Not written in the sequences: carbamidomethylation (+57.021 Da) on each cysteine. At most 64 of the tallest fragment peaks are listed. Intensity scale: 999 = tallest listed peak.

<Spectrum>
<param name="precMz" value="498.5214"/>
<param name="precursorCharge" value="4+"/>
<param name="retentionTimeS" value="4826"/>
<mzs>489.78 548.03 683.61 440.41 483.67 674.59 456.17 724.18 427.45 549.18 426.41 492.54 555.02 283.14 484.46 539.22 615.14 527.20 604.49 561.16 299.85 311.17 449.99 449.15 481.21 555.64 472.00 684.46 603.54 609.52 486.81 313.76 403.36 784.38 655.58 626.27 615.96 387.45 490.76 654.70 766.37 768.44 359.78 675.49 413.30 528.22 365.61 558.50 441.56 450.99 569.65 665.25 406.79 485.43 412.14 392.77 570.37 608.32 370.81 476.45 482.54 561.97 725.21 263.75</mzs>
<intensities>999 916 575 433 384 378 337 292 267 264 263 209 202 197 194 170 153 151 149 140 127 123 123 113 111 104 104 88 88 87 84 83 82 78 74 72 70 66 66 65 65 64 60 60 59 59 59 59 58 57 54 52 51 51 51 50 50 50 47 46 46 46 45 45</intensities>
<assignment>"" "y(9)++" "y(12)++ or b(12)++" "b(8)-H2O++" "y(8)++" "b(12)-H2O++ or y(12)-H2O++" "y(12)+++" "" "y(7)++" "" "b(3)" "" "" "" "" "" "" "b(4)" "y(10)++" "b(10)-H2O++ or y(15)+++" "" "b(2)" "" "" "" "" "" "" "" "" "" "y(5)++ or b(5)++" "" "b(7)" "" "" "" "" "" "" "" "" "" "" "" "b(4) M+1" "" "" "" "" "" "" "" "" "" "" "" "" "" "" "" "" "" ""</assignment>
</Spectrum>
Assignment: FYDTVGTIQLINDHVKK [secure, 99%]
Modifications: none
Share of listed intensity explained: 44%
Backbone bonds with an ion: 8 of 16
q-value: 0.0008
From protein: Kallistatin (SERPINA4, P29622)
Organism: Homo sapiens
Observed mass: 1990.056 Da
Peptide ends: one end was not made by the enzyme

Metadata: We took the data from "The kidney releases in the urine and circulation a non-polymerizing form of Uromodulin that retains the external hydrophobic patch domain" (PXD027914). Sampled organism(s): Homo sapiens. Sample details: method: Orbitrap Fusion Lumos, trypsin digest, CID. The sample was digested using trypsin. Peptide fragmentation: CID. MS2 resolution: low (0.5 m/z tolerance).